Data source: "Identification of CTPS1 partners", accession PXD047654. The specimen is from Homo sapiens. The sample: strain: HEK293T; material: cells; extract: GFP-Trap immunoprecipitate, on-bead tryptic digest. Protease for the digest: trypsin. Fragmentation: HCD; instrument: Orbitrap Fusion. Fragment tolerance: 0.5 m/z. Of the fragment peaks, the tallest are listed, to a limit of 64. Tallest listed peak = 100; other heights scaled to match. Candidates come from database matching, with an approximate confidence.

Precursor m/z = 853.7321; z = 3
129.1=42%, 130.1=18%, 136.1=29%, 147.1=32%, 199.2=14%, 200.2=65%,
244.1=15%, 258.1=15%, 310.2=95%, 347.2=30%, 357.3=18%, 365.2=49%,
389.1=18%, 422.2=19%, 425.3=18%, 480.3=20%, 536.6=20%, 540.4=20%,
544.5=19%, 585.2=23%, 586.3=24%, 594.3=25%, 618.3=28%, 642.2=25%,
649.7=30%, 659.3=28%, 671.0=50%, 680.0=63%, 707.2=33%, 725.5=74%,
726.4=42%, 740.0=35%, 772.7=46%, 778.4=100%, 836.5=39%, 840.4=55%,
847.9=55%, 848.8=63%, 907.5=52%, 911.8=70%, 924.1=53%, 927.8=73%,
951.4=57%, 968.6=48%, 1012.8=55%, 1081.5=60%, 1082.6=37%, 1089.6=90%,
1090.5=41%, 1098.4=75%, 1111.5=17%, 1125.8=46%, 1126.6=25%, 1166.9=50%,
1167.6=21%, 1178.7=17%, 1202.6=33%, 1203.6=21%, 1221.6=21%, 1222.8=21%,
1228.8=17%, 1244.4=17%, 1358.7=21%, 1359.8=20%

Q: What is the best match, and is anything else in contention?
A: NIHGYMKDIENYIQDGKDDYK, probability 0.99

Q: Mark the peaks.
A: y1-H2O = 129.1 | Imm-Y = 136.1 | y1 = 147.1 | a2 = 200.2 | y2 = 310.2 | b3-H2O = 347.2 | b3 = 365.2 | b4 = 422.2 | y3 = 425.3 | b8 2+ = 480.3 | y4 = 540.4 | b5 = 585.2 | y16 3+ = 659.3 | y11 2+ = 680.0 | y6 = 725.5 | y6 13C = 726.4 | b12 2+ = 740.0 | y19 3+ = 778.4 | y7 = 840.4 | precursor-H2O 3+ = 847.9 | y8 = 968.6 | y9 = 1081.5 | y9 13C = 1082.6 | y18 2+ = 1098.4 | b19 2+ = 1125.8 | y19 2+ = 1166.9 | y11 = 1358.7 | y11 13C = 1359.8

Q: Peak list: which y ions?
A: y1, y2, y3, y4, y6, y7, y8, y9, y11, y16, y18 and y19.